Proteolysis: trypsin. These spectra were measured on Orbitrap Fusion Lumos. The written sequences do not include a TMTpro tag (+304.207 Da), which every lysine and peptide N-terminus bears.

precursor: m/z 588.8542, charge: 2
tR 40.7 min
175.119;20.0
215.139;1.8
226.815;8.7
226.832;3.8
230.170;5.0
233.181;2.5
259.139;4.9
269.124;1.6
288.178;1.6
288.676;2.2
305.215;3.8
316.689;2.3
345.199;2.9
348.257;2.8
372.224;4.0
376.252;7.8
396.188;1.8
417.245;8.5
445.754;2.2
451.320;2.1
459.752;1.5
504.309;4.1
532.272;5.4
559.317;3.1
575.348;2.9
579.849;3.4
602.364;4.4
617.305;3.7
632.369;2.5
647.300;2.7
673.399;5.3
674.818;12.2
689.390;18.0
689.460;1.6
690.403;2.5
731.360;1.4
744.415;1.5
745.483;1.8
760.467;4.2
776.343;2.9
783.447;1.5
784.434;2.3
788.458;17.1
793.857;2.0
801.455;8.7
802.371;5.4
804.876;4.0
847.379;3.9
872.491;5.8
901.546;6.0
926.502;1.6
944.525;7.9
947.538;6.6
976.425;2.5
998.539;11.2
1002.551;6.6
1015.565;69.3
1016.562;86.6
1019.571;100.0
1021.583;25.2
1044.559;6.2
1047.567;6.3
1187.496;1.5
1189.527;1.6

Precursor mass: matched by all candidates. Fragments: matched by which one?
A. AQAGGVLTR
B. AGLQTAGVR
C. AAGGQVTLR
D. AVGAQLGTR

A

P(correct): 99%
What each peak is: 175.119 y1; 602.364 y6; 673.399 y7; 801.455 y8; 376.252 b1; 504.309 b2; 575.348 b3; 632.369 b4; 689.390 b5; 788.458 b6; 901.546 b7; 259.139 y2-NH3; 372.224 y3-NH3; 783.447 y8-H2O; 784.434 y8-NH3; 348.257 a1; 760.467 a6; 579.849 precursor-H2O++; 305.215 intact tag